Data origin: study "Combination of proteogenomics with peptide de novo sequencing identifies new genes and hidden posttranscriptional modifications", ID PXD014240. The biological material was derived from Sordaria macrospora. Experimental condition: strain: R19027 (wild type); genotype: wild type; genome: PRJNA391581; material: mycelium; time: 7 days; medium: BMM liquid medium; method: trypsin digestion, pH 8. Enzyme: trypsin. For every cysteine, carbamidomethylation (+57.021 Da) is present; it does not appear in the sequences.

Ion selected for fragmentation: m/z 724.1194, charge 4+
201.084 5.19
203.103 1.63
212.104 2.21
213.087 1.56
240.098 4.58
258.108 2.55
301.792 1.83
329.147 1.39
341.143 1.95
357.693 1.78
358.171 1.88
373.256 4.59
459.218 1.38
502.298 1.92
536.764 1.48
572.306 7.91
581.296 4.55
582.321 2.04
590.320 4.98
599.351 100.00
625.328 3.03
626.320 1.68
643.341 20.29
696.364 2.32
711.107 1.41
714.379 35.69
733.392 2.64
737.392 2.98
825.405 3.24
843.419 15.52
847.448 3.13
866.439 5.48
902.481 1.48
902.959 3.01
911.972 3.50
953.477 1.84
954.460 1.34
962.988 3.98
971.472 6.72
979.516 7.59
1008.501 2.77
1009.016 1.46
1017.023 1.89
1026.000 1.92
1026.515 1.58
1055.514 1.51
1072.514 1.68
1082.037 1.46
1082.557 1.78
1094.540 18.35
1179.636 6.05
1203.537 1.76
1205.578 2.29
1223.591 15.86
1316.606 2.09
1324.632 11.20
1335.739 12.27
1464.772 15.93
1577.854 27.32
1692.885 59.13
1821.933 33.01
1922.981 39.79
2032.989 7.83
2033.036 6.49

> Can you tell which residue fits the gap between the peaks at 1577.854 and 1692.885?
The gap amounts to 115.031; the matching residue is aspartate (D) at residue mass 115.027.

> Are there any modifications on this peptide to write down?
Nope.

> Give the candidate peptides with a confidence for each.
KNDTLAAEQTEDLERPPSAIDPEVVR, confident, 99%

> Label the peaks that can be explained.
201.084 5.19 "none"
203.103 1.63 "none"
212.104 2.21 "none"
213.087 1.56 "int DP"
240.098 4.58 "int EQ-H2O"
258.108 2.55 "int EQ"
301.792 1.83 "none"
329.147 1.39 "int AEQ"
341.143 1.95 "b(3)-NH3"
357.693 1.78 "b(7) 2+"
358.171 1.88 "b(3)"
373.256 4.59 "y(3)"
459.218 1.38 "b(4)"
502.298 1.92 "y(4)"
536.764 1.48 "b(10) 2+"
572.306 7.91 "b(5)"
581.296 4.55 "int PPSAID"
582.321 2.04 "y(5)-NH3"
590.320 4.98 "y(11) 2+"
599.351 100.00 "y(5)"
625.328 3.03 "b(6)-H2O"
626.320 1.68 "b(6)-NH3"
643.341 20.29 "b(6)"
696.364 2.32 "b(7)-H2O"
711.107 1.41 "none"
714.379 35.69 "b(7)"
733.392 2.64 "none"
737.392 2.98 "none"
825.405 3.24 "b(8)-H2O"
843.419 15.52 "b(8)"
847.448 3.13 "none"
866.439 5.48 "none"
902.481 1.48 "none"
902.959 3.01 "y(16)-NH3 2+"
911.972 3.50 "none"
953.477 1.84 "b(9)-H2O"
954.460 1.34 "b(9)-NH3"
962.988 3.98 "none"
971.472 6.72 "b(9)"
979.516 7.59 "none"
1008.501 2.77 "none"
1009.016 1.46 "none"
1017.023 1.89 "y(18)-H2O 2+"
1026.000 1.92 "none"
1026.515 1.58 "none"
1055.514 1.51 "none"
1072.514 1.68 "b(10)"
1082.037 1.46 "b(20)-NH3 2+"
1082.557 1.78 "none"
1094.540 18.35 "none"
1179.636 6.05 "y(11)"
1203.537 1.76 "none"
1205.578 2.29 "none"
1223.591 15.86 "none"
1316.606 2.09 "b(12)"
1324.632 11.20 "none"
1335.739 12.27 "y(12)"
1464.772 15.93 "y(13)"
1577.854 27.32 "y(14)"
1692.885 59.13 "y(15)"
1821.933 33.01 "y(16)"
1922.981 39.79 "y(17)"
2032.989 7.83 "none"
2033.036 6.49 "y(18)-H2O"

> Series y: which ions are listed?
y3, y4, y5, y11, y12, y13, y14, y15, y16 and y17.

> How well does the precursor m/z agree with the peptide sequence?
m/z (calc) = 724.1189; error = +0.7 ppm.